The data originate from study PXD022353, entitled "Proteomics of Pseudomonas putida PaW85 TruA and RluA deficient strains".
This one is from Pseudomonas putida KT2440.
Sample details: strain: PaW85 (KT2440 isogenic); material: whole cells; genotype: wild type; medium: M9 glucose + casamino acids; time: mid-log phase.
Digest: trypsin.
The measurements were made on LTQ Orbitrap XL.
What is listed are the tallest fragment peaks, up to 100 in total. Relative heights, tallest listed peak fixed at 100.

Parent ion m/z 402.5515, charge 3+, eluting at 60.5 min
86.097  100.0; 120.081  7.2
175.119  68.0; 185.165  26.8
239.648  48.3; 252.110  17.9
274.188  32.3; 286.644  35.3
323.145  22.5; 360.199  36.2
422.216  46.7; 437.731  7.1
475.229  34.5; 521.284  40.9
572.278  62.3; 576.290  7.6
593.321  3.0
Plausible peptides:
1. NHAVVLPDANR (99%)
Modifications: none
Calculated monoisotopic mass: 1204.6313 Da
Precursor mass error: +1.2 ppm
Backbone bonds with an ion: 8 of 10
Protein match: methylmalonate-semialdehyde dehydrogenase (CoA acylating) (mmsA-II, Q88E01)
Order not shown by the fragments: N1-H2, A9-N10
Peak identities:
- 86.097: imm L/I
- 175.119: y(1)
- 572.278: y(5)
- 422.216: b(4)
- 521.284: b(5)
- 360.199: y(3)
- 286.644: y(5)(2+)
- 475.229: y(4)
- 323.145: b(3)
- 252.110: b(2)